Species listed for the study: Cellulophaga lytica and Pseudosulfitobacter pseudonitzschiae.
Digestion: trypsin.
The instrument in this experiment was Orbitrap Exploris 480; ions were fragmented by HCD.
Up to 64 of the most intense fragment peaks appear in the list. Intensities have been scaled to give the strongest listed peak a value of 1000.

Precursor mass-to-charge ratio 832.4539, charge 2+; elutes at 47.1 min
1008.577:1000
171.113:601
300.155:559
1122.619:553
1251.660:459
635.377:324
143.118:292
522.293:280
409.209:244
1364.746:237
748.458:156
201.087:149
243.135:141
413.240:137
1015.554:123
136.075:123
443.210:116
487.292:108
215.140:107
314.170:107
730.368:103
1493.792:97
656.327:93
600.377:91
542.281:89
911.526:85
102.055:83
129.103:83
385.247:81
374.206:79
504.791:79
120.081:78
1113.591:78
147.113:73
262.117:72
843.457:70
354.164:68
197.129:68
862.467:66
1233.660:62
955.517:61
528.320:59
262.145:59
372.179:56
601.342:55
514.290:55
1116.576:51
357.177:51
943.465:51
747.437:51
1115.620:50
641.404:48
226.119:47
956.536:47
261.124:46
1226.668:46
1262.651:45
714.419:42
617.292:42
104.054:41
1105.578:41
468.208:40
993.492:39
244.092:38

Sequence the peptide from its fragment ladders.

The precursor is at m/z 832.4539, its charge is 2+, and its neutral mass is 1662.893 Da.

We read the y series from the C-terminus, starting from water plus a proton (19.018):
y1 147.113: +128.095 = K
y3 409.209: +262.096 = a gap consistent with D + F, or M + M
y4 522.293: +113.084 = L/I
y5 635.377: +113.084 = L/I
y6 748.458: +113.081 = L/I
y7 911.526: +163.068 = Y
y8 1008.577: +97.051 = P
y9 1122.619: +114.042 = N
y10 1251.660: +129.041 = E
y11 1364.746: +113.086 = L/I
y12 1493.792: +129.046 = E
Gap from the last y ion to MH+: 170.11 = a gap consistent with A + V, or G + L/I

Beginning at a proton (1.007), read the b ions from the N-terminus:
b2 171.113: +170.106 = a gap consistent with A + V, or G + L/I
b3 300.155: +129.042 = E
b4 413.240: +113.085 = L/I
b5 542.281: +129.041 = E
b6 656.327: +114.046 = N

Combined: [170.106 Da]ELENPYLLL[262.096 Da]K. These steps give only the mass of each gap. I and L are not distinguished.

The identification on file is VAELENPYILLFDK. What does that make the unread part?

Gap 170.106 -> VA (170.106)
Gap 262.096 -> FD (262.095)
Calculated mass 1662.887 Da; observed 1662.893 Da.

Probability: 99%
What each peak is:
- immonium E, 102.055
- immonium F, 120.081
- y_1-H2O, 129.103
- immonium Y, 136.075
- a_2, 143.118
- y_1, 147.113
- b_2, 171.113
- internal-AE, 201.087
- internal-EL-CO, 215.140
- internal-EL, 243.135
- internal-EN, 244.092
- internal-PY, 261.124
- b_3, 300.155
- internal-AEL, 314.170
- internal-ELE-H2O, 354.164
- internal-LEN, 357.177
- internal-ELE, 372.179
- internal-PYI, 374.206
- a_4, 385.247
- y_3, 409.209
- b_4, 413.240
- internal-PYIL, 487.292
- y_8²⁺, 504.791
- a_5, 514.290
- y_4, 522.293
- b_5, 542.281
- internal-PYILL, 600.377
- y_5, 635.377
- b_6, 656.327
- y_6, 748.458
- y_7, 911.526
- y_8, 1008.577
- y_9, 1122.619
- y_10-H2O, 1233.660
- y_10, 1251.660
- y_11, 1364.746
- y_12, 1493.792